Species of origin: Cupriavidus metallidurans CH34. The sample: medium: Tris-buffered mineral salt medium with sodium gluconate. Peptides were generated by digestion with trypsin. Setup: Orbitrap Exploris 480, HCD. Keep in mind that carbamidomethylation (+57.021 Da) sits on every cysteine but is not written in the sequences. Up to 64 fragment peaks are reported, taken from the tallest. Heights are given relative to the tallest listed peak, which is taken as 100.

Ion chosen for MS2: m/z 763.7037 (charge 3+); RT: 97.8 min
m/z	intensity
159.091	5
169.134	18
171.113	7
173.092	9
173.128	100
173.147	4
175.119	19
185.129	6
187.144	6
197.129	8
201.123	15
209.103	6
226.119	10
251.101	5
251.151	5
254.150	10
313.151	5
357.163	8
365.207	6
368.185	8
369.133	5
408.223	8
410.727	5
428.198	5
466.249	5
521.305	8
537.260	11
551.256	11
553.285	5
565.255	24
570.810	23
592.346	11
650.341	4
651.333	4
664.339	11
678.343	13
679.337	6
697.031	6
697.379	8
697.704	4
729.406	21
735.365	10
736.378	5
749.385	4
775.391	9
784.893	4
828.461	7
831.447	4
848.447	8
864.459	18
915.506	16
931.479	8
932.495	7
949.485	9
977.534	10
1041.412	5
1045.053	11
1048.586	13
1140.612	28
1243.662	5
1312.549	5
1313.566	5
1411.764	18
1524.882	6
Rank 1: ATVNCDQHDTVALVTLNFDR
Assignment confidence: 0.90
PTMs: only the fixed ones | Formula: C96H153N29O34S | Error: +1.6 ppm | Share of listed intensity explained: 16% | Backbone bonds with an ion: 8 of 19 | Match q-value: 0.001 | Measured neutral mass: 2288.089 Da
Assignments: [(175.119, "y1"), (864.459, "y7"), (1048.586, "y9"), (551.256, "y4"), (664.339, "y5"), (977.534, "y8"), (254.150, "b3-H2O"), (173.092, "b2"), (1041.412, "b9"), (1312.549, "b12")]